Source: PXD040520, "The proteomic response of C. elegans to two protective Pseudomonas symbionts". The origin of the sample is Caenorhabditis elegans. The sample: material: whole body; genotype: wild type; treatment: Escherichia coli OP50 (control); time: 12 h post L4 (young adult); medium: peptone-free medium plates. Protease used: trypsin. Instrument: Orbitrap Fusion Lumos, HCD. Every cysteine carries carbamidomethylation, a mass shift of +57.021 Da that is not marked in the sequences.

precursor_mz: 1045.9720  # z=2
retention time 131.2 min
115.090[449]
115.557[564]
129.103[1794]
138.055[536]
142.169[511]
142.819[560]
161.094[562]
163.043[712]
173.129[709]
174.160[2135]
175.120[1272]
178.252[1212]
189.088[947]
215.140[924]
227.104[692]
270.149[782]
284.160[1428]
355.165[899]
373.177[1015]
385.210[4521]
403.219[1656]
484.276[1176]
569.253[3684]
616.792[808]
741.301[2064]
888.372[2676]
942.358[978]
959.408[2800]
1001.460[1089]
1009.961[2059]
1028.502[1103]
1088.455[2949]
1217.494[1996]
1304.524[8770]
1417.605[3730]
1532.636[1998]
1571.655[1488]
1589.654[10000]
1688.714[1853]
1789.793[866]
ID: STLTVGDISEEAFGDYACR
How sure: 99%
Modifications: only the fixed ones
Explained intensity: 76%
Backbone bonds with an ion: 14 of 18
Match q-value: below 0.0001
Protein: Ig-like domain-containing protein (wrk-1, Q5WRR1)
Protein positions: 287-305
Taxon: Caenorhabditis elegans
Residues whose order the peaks leave open: S1-T2, G14-D15, Y16-C18
Fragment matches:
161.094  a2
175.120  y1
189.088  b2
215.140  TL internal
284.160  b3-H2O
385.210  b4-H2O
403.219  b4
484.276  b5-H2O
569.253  y4
741.301  y6
888.372  y7
959.408  y8
1088.455  y9
1217.494  y10
1304.524  y11
1417.605  y12
1532.636  y13
1571.655  y14-H2O
1589.654  y14
1688.714  y15
1789.793  y16